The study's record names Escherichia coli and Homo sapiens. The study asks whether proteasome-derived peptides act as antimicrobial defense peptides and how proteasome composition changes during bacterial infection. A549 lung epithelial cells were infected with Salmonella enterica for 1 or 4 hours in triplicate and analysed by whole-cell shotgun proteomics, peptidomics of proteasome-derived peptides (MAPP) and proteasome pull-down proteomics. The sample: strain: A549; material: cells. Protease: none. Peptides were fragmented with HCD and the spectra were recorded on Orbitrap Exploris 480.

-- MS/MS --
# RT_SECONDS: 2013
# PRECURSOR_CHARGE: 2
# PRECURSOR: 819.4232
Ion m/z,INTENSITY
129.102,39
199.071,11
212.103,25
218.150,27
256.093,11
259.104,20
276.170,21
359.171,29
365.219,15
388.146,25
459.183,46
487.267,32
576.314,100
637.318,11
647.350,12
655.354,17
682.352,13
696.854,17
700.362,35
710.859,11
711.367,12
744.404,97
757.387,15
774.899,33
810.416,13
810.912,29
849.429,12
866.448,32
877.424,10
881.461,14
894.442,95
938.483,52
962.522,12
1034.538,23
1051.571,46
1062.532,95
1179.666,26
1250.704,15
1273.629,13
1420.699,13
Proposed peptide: (ac)-SSGNAKIGHPAPNFKA, almost certain, 99%
Modified residues: acetylation on the N-terminus
Formula: C72H112N22O22
Calculated mass: 1636.8322 Da
Error: -0.2 ppm
Share of listed intensity explained: 93%
Bonds covered: 11 of 15
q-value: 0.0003
From protein: Peroxiredoxin-1 (PRDX1, Q06830)
Residues: 2-17
Organism: Homo sapiens
Measured neutral mass: 1636.832 Da
Fragment matches: 199.071: b_2-H2O | 212.103: int(PN) | 218.150: y_2 | 256.093: b_3-H2O | 259.104: int(SGN) | 276.170: int(FK) | 359.171: int(PNF) | 365.219: y_3 | 388.146: b_4 | 459.183: b_5 | 487.267: int(PNFK) | 576.314: y_5 | 637.318: b_13^2+ | 647.350: y_6 | 655.354: int(PAPNFK) | 682.352: b_7-H2O | 700.362: b_7 | 710.859: b_14^2+ | 711.367: b_14^2+ M+1 | 744.404: y_7 | 757.387: b_8 | 774.899: b_15^2+ | 810.416: parent-H2O^2+ | 810.912: parent-NH3^2+ | 866.448: a_9 | 877.424: b_9-NH3 | 881.461: y_8 | 894.442: b_9 | 938.483: y_9 | 1034.538: y_10-NH3 | 1051.571: y_10 | 1062.532: b_11 | 1179.666: y_11 | 1250.704: y_12 | 1273.629: b_13 | 1420.699: b_14